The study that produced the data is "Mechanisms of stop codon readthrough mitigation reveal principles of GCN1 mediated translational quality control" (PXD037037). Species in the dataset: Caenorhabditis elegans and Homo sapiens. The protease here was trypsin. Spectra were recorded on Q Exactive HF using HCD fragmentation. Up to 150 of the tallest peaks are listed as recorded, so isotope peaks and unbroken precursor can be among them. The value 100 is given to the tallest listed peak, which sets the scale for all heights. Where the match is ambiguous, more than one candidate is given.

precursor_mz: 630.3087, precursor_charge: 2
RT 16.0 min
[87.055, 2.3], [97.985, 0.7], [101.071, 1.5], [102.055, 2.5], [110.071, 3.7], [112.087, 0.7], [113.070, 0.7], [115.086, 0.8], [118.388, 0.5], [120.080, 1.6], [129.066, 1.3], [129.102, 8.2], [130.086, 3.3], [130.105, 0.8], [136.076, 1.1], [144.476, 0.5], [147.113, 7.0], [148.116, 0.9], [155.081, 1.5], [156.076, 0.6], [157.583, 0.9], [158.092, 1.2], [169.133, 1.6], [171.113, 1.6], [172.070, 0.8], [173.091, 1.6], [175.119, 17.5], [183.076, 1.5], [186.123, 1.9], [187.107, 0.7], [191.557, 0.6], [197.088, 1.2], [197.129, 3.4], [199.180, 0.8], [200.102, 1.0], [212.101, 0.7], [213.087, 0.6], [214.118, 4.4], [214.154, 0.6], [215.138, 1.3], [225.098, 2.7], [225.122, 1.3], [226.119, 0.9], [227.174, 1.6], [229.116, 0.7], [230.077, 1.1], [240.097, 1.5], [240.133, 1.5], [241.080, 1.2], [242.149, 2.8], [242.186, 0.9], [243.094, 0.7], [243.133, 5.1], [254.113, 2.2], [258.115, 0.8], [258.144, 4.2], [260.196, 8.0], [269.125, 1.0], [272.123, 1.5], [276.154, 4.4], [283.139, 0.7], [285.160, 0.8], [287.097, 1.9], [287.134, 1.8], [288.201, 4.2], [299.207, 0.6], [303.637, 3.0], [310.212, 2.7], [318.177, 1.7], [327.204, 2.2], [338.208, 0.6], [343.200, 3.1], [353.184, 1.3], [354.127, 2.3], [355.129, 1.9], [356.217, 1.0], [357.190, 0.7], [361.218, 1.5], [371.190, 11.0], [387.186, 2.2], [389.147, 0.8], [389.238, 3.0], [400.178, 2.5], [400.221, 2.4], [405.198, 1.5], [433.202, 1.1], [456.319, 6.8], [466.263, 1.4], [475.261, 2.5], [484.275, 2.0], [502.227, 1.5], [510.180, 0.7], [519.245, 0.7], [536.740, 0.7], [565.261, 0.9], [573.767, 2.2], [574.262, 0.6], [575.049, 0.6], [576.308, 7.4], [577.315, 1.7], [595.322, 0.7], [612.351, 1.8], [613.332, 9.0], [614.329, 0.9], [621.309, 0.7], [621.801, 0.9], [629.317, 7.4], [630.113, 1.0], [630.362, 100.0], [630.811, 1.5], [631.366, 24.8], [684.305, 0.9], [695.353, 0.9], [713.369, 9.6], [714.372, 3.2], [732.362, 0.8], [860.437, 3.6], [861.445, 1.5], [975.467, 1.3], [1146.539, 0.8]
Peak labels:
87.06: imm. N
110.07: imm. H
112.09: imm. R-NH3
120.08: imm. F
158.09: y1-NH3+
171.11: b2+
175.12: y1+
285.16: b3+
287.10: internal-GND
357.19: y5++
361.22: y2+
400.18: b4+
475.26: y3+
536.74: y8-NH3++
565.26: y9-NH3++
573.77: y9++
576.31: y4+
577.32: y4+ iso1
621.31: precursor-H2O++
621.80: precursor-NH3++
684.31: b6+
695.35: y5-H2O+
713.37: y5+
714.37: y5+ iso1
860.44: y6+
861.45: y6+ iso1
975.47: y7+
1146.54: y9+
Possible identities: {"LGNDFHTNK[+58.0055]R": "more likely than not"}
Neutral mass: 1258.603 Da